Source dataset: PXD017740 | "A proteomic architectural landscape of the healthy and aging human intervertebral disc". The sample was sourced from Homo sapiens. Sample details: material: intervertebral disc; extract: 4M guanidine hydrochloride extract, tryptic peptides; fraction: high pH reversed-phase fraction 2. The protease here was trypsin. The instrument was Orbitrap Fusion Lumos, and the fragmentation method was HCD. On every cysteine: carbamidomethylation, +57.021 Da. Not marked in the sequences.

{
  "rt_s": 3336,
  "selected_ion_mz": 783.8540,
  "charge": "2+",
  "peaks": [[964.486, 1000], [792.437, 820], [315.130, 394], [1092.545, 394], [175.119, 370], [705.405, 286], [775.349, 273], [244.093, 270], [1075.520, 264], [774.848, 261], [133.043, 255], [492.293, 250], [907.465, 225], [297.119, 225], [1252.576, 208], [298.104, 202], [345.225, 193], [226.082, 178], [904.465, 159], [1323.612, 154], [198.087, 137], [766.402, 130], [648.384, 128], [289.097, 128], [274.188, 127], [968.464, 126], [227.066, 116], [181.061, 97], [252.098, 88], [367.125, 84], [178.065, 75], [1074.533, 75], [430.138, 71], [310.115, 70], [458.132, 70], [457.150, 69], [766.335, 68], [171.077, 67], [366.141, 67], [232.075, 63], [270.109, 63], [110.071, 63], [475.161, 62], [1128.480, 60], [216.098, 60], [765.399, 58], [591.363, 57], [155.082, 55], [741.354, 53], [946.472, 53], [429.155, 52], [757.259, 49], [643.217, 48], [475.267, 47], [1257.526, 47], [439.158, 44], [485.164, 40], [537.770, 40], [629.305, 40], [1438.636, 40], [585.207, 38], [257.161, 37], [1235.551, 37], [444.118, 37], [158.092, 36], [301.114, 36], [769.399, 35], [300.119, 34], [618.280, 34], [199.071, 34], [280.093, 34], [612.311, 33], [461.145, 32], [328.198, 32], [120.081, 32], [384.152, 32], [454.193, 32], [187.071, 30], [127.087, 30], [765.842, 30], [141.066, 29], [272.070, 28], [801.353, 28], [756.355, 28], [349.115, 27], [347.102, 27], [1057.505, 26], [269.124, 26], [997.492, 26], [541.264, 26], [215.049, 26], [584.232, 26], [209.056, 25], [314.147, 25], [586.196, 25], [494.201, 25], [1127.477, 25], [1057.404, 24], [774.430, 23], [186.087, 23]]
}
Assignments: y10 (964.486) | y8 (792.437) | b3 (315.130) | y11 (1092.545) | y1 (175.119) | y7 (705.405) | parent-H2O++ 13C (775.349) | b2 (244.093) | y11-NH3 (1075.520) | parent-H2O++ (774.848) | Imm-C(cam) (133.043) | y4 (492.293) | y9 (907.465) | b3-H2O (297.119) | y12 (1252.576) | b3-NH3 (298.104) | y3 (345.225) | b2-H2O (226.082) | y13 (1323.612) | y6 (648.384) | internal CQ (289.097) | y2 (274.188) | b2-NH3 (227.066) | y11-H2O (1074.533) | b4-NH3 (458.132) | b4-H2O (457.150) | internal AC (232.075) | b4 (475.161) | a2 (216.098) | y5 (591.363) | y10-H2O (946.472) | b7-H2O (757.259) | b6-NH3 (643.217) | y4-NH3 (475.267) | y11-H2O++ (537.770) | y14 (1438.636) | b5-H2O (585.207) | y2-NH3 (257.161) | y12-NH3 (1235.551) | y1-NH3 (158.092) | internal QGD (301.114) | y12-NH3++ (618.280) | internal CQGD (461.145) | y3-NH3 (328.198) | Imm-F (120.081) | internal DA (187.071) | internal DAC (347.102) | b5-NH3 (586.196) | b11-H2O (1057.404) | y8-H2O (774.430) | internal QG (186.087)
Candidates, best first:
- QDACQGDSGGVFAVR (0.99)
Molecular formula: C63H99N21O24S; Calculated mass: 1565.6893 Da; Error: +2.7 ppm; Explained intensity: 76%; Protein: Complement C1r subcomponent (C1R, P00736); Position in protein: 647-661; Neutral mass: 1565.693 Da; Order taken from the database: none